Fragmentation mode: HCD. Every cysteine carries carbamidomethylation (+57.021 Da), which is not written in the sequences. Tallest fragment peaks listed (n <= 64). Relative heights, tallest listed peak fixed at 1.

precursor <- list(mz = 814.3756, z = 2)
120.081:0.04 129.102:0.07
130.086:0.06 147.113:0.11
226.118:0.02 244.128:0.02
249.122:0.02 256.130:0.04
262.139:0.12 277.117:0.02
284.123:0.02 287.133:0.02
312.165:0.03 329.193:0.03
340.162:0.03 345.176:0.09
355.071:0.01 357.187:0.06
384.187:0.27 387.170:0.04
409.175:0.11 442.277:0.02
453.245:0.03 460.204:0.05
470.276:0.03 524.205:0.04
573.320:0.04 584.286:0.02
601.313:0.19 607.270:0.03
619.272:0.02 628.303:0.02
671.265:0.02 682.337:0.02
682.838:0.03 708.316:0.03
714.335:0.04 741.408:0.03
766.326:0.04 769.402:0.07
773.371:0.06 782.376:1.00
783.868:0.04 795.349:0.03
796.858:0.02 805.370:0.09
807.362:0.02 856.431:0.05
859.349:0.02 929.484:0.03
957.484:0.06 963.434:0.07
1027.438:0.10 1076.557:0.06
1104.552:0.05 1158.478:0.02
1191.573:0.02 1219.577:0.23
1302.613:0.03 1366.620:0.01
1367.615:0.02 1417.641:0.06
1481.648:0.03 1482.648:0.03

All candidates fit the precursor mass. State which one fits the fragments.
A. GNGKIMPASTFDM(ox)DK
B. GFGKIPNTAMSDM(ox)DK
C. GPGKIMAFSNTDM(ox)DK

Answer: A
Series b and y, matched ions: 18 for A, 8 for B and 8 for C.

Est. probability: 0.99
Assigned peaks: 782.376 -> prec-CH4SO^2+, 1219.577 -> b(12), 601.313 -> b(6), 262.139 -> y(2), 409.175 -> y(3), 147.113 -> y(1), 1027.438 -> y(9), 345.176 -> y(3)-CH4SO, 805.370 -> prec-H2O^2+, 963.434 -> y(9)-CH4SO, 129.102 -> y(1)-H2O, 769.402 -> b(8), 957.484 -> b(10), 1076.557 -> a(11), 1417.641 -> b(14)-CH4SO, 357.187 -> b(4), 130.086 -> y(1)-NH3, 856.431 -> b(9), 1104.552 -> b(11), 460.204 -> y(4)-CH4SO, 524.205 -> y(4), 387.170 -> internal MPAS, 256.130 -> internal PAS, 120.081 -> F immonium, 573.320 -> a(6), 340.162 -> b(4)-NH3, 453.245 -> b(5)-NH3, 1482.648 -> b(14) iso1, 470.276 -> b(5), 741.408 -> a(8), 329.193 -> a(4), 1481.648 -> b(14), 1302.613 -> b(13)-CH4SO, 929.484 -> a(10), 607.270 -> y(5)-CH4SO, 708.316 -> y(6)-CH4SO, 795.349 -> y(7)-CH4SO, 671.265 -> y(5), 619.272 -> internal PASTFD, 244.128 -> y(2)-H2O, 1367.615 -> b(13) iso1, 1158.478 -> y(10), 859.349 -> y(7), 442.277 -> a(5), 584.286 -> b(6)-NH3, 1366.620 -> b(13)